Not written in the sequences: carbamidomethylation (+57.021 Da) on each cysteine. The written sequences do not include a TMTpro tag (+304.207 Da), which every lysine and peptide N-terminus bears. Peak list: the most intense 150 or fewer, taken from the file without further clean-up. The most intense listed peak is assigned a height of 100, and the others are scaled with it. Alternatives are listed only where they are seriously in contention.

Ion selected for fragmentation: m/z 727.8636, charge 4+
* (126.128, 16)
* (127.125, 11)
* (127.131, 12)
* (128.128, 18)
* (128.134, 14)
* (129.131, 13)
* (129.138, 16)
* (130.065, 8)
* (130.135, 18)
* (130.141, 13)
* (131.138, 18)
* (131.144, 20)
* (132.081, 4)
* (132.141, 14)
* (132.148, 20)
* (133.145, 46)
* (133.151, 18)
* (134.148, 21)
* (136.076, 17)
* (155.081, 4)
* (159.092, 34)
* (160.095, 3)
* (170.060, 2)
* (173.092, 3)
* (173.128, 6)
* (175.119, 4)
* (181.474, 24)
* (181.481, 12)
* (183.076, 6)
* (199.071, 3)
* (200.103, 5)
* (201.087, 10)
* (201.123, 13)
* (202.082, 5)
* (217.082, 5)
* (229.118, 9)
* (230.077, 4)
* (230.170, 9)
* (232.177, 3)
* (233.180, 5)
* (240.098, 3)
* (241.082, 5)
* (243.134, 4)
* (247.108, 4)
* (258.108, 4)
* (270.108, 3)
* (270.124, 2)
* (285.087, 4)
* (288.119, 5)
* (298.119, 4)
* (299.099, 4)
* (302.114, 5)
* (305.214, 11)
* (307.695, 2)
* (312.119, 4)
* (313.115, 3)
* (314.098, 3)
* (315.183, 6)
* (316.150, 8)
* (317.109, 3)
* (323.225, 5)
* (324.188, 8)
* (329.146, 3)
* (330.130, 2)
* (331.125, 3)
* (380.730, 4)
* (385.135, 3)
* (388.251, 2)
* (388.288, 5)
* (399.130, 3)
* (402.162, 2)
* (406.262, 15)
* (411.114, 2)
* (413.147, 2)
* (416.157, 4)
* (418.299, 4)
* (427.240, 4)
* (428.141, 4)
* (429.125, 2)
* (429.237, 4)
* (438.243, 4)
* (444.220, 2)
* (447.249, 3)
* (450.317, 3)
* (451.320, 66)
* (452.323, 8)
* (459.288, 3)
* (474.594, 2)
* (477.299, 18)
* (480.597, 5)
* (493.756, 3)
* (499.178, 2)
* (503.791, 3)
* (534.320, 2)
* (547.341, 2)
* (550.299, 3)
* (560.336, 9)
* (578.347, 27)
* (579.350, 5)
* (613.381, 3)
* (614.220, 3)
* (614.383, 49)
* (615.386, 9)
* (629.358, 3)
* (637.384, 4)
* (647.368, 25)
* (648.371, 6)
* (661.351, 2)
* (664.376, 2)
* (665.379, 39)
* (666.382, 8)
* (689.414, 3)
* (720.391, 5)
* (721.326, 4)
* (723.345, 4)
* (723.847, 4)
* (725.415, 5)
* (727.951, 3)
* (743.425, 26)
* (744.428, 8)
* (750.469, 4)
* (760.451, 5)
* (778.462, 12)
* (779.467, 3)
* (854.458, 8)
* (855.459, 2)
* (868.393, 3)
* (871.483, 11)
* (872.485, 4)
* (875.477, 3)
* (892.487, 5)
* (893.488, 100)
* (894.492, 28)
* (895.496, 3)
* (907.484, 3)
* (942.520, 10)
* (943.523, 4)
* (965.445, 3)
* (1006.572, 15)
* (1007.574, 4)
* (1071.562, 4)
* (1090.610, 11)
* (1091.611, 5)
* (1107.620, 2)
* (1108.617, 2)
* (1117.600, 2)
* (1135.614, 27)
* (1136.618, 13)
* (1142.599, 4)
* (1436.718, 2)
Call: TATSLDLEWDNSEAEAQEYK
Probability: 99%
Other contenders: -
Mods: only the fixed ones
Chemical formula: C114[13C]14H196N26[15N]4O46
Calculated mass: 2907.4271 Da
Share of listed intensity explained: 82%
Backbone bonds with an ion: 16 of 19
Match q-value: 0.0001
Species: Mus musculus
Residues whose order the peaks leave open: W9-D10, N11-E13
Fragment ions: 126.128 -> reporter ion | 127.125 -> reporter ion | 127.131 -> reporter ion | 128.128 -> reporter ion | 128.134 -> reporter ion | 129.131 -> reporter ion | 129.138 -> reporter ion | 130.135 -> reporter ion | 130.141 -> reporter ion | 131.138 -> reporter ion | 131.144 -> reporter ion | 132.141 -> reporter ion | 132.148 -> reporter ion | 133.145 -> reporter ion | 133.151 -> reporter ion | 134.148 -> reporter ion | 136.076 -> imm(Y) | 155.081 -> int(AT-H2O) | 159.092 -> imm(W) | 160.095 -> imm(W) iso1 | 173.092 -> int(AT) | 173.128 -> int(SL-CO) | 183.076 -> int(EA-H2O) | 199.071 -> int(SE-H2O) | 200.103 -> int(AQ) | 201.087 -> int(EA) | 201.123 -> int(SL) | 202.082 -> int(NS) | 217.082 -> int(SE) | 229.118 -> int(LD) | 230.077 -> int(DN) | 240.098 -> int(QE-H2O) | 243.134 -> int(LE) | 258.108 -> int(QE) | 270.108 -> int(SEA-H2O) | 288.119 -> int(SEA) | 299.099 -> int(DNS-H2O) | 302.114 -> int(WD) | 305.214 -> tag ion | 307.695 -> y2(2+) | 312.119 -> int(EAE-H2O) | 313.115 -> int(NSE-H2O) | 316.150 -> int(SLD) | 317.109 -> int(DNS) | 329.146 -> int(EAQ) | 330.130 -> int(EAE) | 331.125 -> int(NSE) | 402.162 -> int(NSEA) | 406.262 -> b1 | 416.157 -> int(WDN) | 427.240 -> y4-H2O(2+) | 429.237 -> int(SLDL) | 451.320 -> y1 | 452.323 -> y1 iso1 | 459.288 -> b2-H2O | 477.299 -> b2 | 560.336 -> b3-H2O | 578.347 -> b3 | 579.350 -> b3 iso1 | 614.383 -> y2 | 615.386 -> y2 iso1 | 637.384 -> a4 | 647.368 -> b4-H2O | 648.371 -> b4-H2O iso1 | 665.379 -> b4 | 666.382 -> b4 iso1 | 725.415 -> y3-H2O | 743.425 -> y3 | 744.428 -> y3 iso1 | 750.469 -> a5 | 760.451 -> b5-H2O | 778.462 -> b5 | 779.467 -> b5 iso1 | 854.458 -> y4-NH3 | 855.459 -> y4-NH3 iso1 | 871.483 -> y4 | 872.485 -> y4 iso1 | 875.477 -> b6-H2O | 893.488 -> b6 | 894.492 -> b6 iso1 | 895.496 -> b6 iso2 | 942.520 -> y5 | 943.523 -> y5 iso1 | 1006.572 -> b7 | 1007.574 -> b7 iso1 | 1071.562 -> y6 | 1107.620 -> a8 | 1108.617 -> a8 iso1 | 1117.600 -> b8-H2O | 1135.614 -> b8 | 1136.618 -> b8 iso1 | 1142.599 -> y7 | 1436.718 -> b10

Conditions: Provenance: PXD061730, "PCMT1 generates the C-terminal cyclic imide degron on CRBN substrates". Organisms in this study: Homo sapiens and Mus musculus. Sample conditions: run type: fraction series; material: hippocampus; tmt channels: wild type and Crbn knockout mice (4 each); fraction: 14. Digestion protease: trypsin. Mass spectrometer: Orbitrap Eclipse. Fragmentation method: HCD.